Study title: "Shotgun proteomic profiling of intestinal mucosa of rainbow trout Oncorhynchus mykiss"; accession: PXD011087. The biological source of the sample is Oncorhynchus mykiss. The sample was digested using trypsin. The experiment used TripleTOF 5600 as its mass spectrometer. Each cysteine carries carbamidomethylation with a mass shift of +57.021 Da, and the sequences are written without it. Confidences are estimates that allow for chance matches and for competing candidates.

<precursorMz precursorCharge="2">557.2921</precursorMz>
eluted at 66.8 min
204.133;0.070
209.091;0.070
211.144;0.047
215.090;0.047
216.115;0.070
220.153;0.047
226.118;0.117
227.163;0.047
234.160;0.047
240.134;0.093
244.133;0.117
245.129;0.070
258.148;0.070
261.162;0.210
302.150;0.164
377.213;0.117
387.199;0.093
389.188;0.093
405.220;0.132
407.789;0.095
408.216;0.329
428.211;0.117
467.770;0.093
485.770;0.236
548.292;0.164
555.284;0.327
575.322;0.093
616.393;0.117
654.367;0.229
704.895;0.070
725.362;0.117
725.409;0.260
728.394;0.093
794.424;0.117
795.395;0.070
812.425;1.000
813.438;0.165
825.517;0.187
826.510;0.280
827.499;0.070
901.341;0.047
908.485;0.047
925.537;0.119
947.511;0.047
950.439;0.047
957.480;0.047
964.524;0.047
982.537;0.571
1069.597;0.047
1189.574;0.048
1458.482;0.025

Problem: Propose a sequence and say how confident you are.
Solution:
1. MGLSAVFFNK	99%

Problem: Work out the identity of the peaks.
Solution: 244.133 (y2-NH3) | 302.150 (b3) | 389.188 (b4) | 408.216 (y3) | 548.292 (precursor-H2O++) | 555.284 (y4) | 654.367 (y5) | 725.409 (y6) | 794.424 (y7-H2O) | 795.395 (y7-NH3) | 812.425 (y7) | 908.485 (y8-NH3) | 950.439 (b9-NH3) | 964.524 (y9-H2O) | 982.537 (y9)

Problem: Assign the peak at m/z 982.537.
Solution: At m/z 982.537 the ion is y9, which denotes the last 9 residues (GLSAVFFNK), charge 1+.

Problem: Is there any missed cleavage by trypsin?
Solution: No missed cleavages.

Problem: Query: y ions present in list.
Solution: y3, y4, y5, y6, y7 and y9.